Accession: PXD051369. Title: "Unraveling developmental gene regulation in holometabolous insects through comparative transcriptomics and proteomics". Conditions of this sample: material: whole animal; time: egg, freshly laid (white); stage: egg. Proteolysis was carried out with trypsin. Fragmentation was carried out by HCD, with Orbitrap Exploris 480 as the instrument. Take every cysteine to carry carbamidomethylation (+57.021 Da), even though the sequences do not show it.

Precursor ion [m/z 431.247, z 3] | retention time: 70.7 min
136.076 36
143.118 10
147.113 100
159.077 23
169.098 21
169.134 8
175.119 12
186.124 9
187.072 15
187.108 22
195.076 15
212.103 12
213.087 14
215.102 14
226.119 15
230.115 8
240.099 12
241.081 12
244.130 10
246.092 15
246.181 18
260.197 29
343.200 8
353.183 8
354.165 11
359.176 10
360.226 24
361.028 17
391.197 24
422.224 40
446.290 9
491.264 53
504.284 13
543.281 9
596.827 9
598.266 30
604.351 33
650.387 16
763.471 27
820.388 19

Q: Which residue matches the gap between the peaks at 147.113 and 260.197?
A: The distance between the peaks is 113.084, which fits the residue mass of leucine or isoleucine (L/I), 113.084.

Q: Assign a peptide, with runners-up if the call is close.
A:
1. VDADKINYLIK - 99%

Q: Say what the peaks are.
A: {"immonium Y": 136.076, "y1+": 147.113, "a2+": 187.108, "b2+": 215.102, "y2+": 260.197, "int. INY": 391.197, "y7++": 446.290, "int. INYL": 504.284, "y10++": 596.827, "y5+": 650.387, "y6+": 763.471}

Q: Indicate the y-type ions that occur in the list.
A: y1, y2, y5, y6, y7 and y10.

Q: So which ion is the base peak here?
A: At m/z 147.113: y1+, corresponding to the last residue (K), charge 1+.

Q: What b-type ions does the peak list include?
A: b2.

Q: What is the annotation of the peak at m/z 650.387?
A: m/z 650.387 corresponds to y5+, i.e. the last 5 residues (NYLIK), charge 1+.